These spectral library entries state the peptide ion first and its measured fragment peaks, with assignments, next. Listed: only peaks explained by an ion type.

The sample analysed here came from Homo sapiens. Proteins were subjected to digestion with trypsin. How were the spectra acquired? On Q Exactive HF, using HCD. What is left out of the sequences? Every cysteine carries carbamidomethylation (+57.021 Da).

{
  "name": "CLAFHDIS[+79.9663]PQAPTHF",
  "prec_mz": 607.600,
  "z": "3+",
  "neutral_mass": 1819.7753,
  "moz": [110.072, 120.081, 133.043, 246.128, 253.093, 274.122, 285.135, 303.145, 336.167, 345.159, 356.172, 399.201, 407.204, 463.714, 471.199, 483.235, 501.247, 512.240, 572.284, 574.940, 576.269, 576.771, 611.789, 616.297, 682.332, 683.314, 700.342, 725.350, 744.314, 774.338, 781.892, 797.395, 926.420, 1094.527],
  "ab": [39, 10, 17, 100, 6, 17, 6, 27, 6, 14, 8, 9, 5, 6, 8, 5, 31, 13, 29, 10, 11, 12, 6, 13, 5, 7, 7, 32, 8, 6, 5, 12, 11, 5],
  "ann": ["imm. H", "imm. F", "a1", "a2", "int(HD)", "b2", "y2-18", "y2", "int(PTH)", "b3", "int(AFH)", "y7^2", "int(APTH)", "b8-98^2", "int(AFHD)", "y4-18", "y4", "b9-98^2", "y5", "precursor-98^3", "b10-98^2", "b10-98^2 isotope", "b11-98^2", "y11-98^2", "y6-18", "y6-17", "y6", "y13-98^2", "b6", "y13^2", "y14-98^2", "y7", "b8-98", "y10-98"]
}
How sure: firm, 99%